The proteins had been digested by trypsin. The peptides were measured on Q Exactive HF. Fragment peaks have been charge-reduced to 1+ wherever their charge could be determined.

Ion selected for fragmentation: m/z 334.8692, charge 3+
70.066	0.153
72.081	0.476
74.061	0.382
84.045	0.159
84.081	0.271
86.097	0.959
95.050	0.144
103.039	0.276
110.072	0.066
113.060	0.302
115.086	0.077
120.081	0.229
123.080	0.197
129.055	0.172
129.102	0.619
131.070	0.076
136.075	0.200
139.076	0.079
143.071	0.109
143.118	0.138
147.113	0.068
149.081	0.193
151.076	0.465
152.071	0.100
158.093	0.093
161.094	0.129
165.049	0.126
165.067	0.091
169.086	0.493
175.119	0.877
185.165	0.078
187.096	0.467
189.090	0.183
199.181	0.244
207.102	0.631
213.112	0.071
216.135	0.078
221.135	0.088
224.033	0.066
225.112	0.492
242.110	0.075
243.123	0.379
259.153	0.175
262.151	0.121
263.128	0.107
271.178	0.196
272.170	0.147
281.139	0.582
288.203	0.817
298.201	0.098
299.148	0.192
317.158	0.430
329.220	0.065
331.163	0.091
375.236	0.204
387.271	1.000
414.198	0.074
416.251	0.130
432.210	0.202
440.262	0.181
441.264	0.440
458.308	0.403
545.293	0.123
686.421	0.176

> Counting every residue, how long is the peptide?
Number of residues: 9.

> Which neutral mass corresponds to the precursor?
1001.586 Da, calculated as (m/z − 1.00728) × 3.

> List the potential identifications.
TSKDIAVLR (0.99)

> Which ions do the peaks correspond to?
72.081 imm(V), 74.061 a1+, 84.081 imm(K-NH3), 86.097 imm(L/I), 158.093 y1-NH3+, 161.094 a2+, 175.119 y1+, 271.178 y2-NH3+, 288.203 y2+, 331.163 int. SKD, 387.271 y3+, 414.198 b4-H2O+, 432.210 b4+, 458.308 y4+, 545.293 b5+, 686.421 y6+

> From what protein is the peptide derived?
Fatty acid synthase subunit beta (FAS1, P07149, Saccharomyces cerevisiae), residues 1437 to 1445.